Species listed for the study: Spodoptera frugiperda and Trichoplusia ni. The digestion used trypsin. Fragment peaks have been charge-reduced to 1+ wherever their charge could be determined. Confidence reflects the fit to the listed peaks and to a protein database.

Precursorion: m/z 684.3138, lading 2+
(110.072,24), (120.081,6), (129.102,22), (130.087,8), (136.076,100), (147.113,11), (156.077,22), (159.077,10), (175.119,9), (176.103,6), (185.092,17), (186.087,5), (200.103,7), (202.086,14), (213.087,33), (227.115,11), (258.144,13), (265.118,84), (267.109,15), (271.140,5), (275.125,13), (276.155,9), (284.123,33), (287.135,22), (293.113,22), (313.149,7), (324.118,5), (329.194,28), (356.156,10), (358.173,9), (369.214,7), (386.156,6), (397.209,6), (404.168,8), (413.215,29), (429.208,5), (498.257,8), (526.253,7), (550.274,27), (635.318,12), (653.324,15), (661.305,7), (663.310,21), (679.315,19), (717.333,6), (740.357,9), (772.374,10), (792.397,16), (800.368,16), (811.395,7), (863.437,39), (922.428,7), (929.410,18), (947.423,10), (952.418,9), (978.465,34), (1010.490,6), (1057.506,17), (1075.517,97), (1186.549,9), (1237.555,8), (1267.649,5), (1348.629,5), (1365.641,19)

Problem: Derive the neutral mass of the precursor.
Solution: From (m/z − 1.00728) × 2 we get 1366.613 Da.

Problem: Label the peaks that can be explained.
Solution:
147.113,y1
276.155,y2
413.215,y3
550.274,y4
679.315,y5
792.397,y6
863.437,y7
978.465,y8
1075.517,y9
293.113,b2
129.102,y1-H2O
130.087,y1-NH3
258.144,y2-H2O
661.305,y5-H2O
1057.506,y9-H2O
1186.549,y10-H2O
265.118,a2
185.092,internal PD-CO
213.087,internal PD
267.109,internal EH
275.125,internal HH
284.123,internal PDA
386.156,internal EHH-H2O
397.209,internal PDAL
404.168,internal EHH
526.253,internal PDALE
663.310,internal PDALEH
110.072,immonium H
136.076,immonium Y

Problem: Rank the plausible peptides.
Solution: YEPDALEHHEK - 99%

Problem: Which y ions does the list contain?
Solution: y1, y2, y3, y4, y5, y6, y7, y8 and y9.

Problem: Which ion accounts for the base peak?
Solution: m/z 136.076 is identified as immonium Y, representing the immonium ion of tyrosine.

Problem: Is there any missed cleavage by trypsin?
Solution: No missed cleavages.

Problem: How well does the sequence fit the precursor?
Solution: The calculated m/z equals 684.3149; accordingly, the error equals -1.7 ppm.